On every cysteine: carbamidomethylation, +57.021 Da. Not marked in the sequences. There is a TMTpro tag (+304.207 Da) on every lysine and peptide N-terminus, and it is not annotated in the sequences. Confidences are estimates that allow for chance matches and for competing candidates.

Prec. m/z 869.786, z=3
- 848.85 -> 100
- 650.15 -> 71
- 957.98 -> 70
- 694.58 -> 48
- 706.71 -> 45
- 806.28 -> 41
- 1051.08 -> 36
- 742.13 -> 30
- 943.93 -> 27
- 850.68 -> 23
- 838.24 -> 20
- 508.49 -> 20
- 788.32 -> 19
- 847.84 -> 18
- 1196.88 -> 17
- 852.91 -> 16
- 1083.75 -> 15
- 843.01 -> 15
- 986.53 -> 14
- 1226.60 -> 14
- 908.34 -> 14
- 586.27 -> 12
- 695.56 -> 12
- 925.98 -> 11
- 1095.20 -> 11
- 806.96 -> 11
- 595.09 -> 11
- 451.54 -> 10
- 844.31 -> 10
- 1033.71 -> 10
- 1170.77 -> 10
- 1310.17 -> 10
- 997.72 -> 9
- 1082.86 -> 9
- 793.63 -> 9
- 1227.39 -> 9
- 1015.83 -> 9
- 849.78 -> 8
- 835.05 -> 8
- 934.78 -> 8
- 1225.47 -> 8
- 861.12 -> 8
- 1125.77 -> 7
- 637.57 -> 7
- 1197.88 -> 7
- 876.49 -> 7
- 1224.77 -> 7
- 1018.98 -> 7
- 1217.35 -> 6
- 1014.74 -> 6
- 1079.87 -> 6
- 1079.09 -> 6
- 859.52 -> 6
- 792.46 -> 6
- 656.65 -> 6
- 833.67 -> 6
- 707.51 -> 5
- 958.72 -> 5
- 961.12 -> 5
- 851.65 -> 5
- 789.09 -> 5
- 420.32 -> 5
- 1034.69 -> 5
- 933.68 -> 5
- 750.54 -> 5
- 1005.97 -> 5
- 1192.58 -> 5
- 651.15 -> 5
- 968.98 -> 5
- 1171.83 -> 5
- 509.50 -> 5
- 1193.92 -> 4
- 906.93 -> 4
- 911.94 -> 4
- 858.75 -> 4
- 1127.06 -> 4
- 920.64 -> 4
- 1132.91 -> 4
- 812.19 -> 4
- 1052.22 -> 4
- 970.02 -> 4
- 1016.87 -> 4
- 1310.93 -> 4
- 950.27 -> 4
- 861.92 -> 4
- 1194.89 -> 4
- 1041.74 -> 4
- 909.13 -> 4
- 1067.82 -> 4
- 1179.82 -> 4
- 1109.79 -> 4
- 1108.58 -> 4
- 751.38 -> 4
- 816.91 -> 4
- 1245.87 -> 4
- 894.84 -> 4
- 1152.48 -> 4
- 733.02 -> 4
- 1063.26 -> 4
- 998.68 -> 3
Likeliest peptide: DSYYSIHQIAQM[Oxidation]GVGEGK
How sure: near certain, 99%
Could also be: -
Theoretical neutral mass: 2606.3296 Da
Bonds covered: 14 of 17
Source protein: Cysteine protease ATG4B (ATG4B, Q9Y4P1)
Protein positions: 120-137
Observed mass: 2606.336 Da
Identified fragments: 451.54 is y1; 508.49 is y2; 637.57 is y3; 694.58 is y4; 793.63 is y5; 850.68 is y6; 997.72 is y7; 1125.77 is y8; 1196.88 is y9; 788.32 is y12++; 420.32 is b1; 920.64 is b5; 1033.71 is b6; 1170.77 is b7; 586.27 is b7++; 650.15 is b8++; 706.71 is b9++; 742.13 is b10++; 806.28 is b11++; 908.34 is b13++; 509.50 is y2 isotope; 695.56 is y4 isotope; 851.65 is y6 isotope; 998.68 is y7 isotope; 1034.69 is b6 isotope; 1171.83 is b7 isotope; 1197.88 is y9 isotope

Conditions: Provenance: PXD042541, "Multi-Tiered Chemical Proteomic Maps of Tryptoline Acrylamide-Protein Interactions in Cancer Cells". Species: Homo sapiens. Sample conditions: strain: Ramos; material: cells. Cleaved with trypsin. Acquired with CID fragmentation. Low-resolution MS/MS; allow 0.5 m/z on fragment masses.